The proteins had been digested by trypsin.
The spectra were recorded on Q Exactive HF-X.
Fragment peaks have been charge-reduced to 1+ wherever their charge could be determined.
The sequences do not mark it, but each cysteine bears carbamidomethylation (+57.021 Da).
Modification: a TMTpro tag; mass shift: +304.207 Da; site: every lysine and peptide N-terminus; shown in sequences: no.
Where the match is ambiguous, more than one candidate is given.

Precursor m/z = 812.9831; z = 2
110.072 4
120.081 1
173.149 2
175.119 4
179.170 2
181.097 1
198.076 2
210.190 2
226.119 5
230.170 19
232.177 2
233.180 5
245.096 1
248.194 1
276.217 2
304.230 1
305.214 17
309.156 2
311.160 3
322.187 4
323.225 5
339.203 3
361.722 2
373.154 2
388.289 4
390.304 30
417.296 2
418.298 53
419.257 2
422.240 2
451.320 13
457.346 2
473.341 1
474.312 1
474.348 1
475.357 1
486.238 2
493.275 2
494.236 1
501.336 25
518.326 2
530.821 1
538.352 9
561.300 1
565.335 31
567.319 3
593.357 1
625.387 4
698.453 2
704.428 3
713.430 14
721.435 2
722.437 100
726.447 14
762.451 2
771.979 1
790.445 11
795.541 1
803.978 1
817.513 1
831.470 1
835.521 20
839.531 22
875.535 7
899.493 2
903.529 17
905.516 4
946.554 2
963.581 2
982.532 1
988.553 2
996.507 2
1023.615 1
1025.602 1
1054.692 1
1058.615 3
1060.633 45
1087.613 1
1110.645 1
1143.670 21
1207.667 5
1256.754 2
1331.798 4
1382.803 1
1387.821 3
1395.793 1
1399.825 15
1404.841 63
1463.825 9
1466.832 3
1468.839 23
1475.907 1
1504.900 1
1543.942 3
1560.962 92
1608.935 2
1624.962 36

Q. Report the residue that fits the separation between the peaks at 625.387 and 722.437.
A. The distance between the peaks is 97.050, which fits the residue mass of proline (P), 97.053.

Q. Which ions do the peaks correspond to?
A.
* 451.320 = y1+ +K
* 538.352 = y2+ +S
* 625.387 = y3+ +S
* 722.437 = y4+ +P
* 361.722 = y4++
* 835.521 = y5+ +L
* 963.581 = y6+ +Q
* 1060.633 = y7+ +P
* 530.821 = y7++
* 1207.667 = y8+ +M[Oxidation]
* 418.298 = b1+ +I
* 565.335 = b2+ +M[Oxidation]
* 790.445 = b4+ +PQ
* 903.529 = b5+ +L
* 1087.613 = b7+ +PS
* 704.428 = y4-H2O+
* 817.513 = y5-H2O+
* 946.554 = y6-NH3+
* 1143.670 = y8-CH4SO+
* 501.336 = b2-CH4SO+
* 726.447 = b4-CH4SO+
* 839.531 = b5-CH4SO+
* 1023.615 = b7-CH4SO+
* 1110.645 = b8-CH4SO+
* 390.304 = a1+
* 762.451 = a4+
* 875.535 = a5+
* 803.978 = parent-H2O++
* 1624.962 = parent+
* 226.119 = internal PQ
* 245.096 = internal M[Oxidation]P
* 339.203 = internal PQL
* 373.154 = internal M[Oxidation]PQ
* 486.238 = internal M[Oxidation]PQL
* 305.214 = tag ion

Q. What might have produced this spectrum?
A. IM[Oxidation]PQLPSSK
ID confidence: confident, 99%

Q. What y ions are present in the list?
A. y1, y2, y3, y4, y5, y6, y7 and y8.

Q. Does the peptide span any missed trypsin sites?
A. No site was missed.

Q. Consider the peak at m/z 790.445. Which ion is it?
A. m/z 790.445 corresponds to b4+, i.e. the first 4 residues (IMPQ), charge 1+.

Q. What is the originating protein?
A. Serum albumin B-like (LOC112542815, A0A9F5J8J5), residues 165 to 173 (other genes whose proteins hold it: 1).